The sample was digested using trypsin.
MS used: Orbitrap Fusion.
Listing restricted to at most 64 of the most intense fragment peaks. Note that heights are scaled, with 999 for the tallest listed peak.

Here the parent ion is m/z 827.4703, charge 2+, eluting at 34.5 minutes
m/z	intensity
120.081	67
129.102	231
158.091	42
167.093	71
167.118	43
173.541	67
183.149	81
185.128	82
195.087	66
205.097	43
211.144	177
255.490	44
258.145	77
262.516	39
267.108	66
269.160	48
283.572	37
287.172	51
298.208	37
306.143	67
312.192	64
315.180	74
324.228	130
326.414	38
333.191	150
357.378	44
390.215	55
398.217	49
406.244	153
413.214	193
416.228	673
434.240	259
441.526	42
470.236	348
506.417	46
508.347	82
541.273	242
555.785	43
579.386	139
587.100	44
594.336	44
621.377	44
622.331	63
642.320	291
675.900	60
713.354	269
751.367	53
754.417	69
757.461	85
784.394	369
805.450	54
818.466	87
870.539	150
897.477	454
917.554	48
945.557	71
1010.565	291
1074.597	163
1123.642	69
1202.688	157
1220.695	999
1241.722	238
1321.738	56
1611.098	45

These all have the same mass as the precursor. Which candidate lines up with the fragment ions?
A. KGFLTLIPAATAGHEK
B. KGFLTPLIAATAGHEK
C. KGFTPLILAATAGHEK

C
How many b and y ions match? 12 for A, 15 for B and 17 for C.

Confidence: 0.99
Fragment annotation: 1220.695 is y12, 416.228 is b4-H2O, 897.477 is y9, 784.394 is y8, 470.236 is y4, 1010.565 is y10, 642.320 is y6, 713.354 is y7, 434.240 is b4, 541.273 is y5, 1241.722 is b13, 129.102 is y1-H2O, 413.214 is y3, 211.144 is int PL, 1202.688 is y12-H2O, 406.244 is a4, 333.191 is b3, 870.539 is b8, 579.386 is int PLILAA, 324.228 is int PLI, 818.466 is p-H2O 2+, 757.461 is b7, 508.347 is int PLILA, 185.128 is int LA, 183.149 is int PL-CO, 258.145 is y2-H2O, 315.180 is b3-H2O, 167.093 is int GH-CO, 754.417 is b15 2+, 1123.642 is y11, 120.081 is imm. F, 306.143 is int GFT, 267.108 is int HE, 195.087 is int GH, 312.192 is int TPL, 1321.738 is y13, 205.097 is int GF